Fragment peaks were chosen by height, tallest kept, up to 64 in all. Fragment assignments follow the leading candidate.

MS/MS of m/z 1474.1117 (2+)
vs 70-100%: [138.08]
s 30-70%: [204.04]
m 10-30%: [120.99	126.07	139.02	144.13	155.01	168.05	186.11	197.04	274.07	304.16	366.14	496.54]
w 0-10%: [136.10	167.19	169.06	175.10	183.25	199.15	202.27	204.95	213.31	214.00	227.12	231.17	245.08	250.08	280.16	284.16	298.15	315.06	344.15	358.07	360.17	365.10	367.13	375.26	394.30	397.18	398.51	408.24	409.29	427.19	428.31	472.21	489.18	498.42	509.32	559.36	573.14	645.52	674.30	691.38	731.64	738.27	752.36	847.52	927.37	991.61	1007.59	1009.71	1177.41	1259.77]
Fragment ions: -
Top hit: no confident match
Observed mass: 2946.209 Da

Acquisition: Source organism: Mus musculus. The instrument was Orbitrap Fusion Lumos. Fragment masses are of low resolution, good to about 0.5 m/z.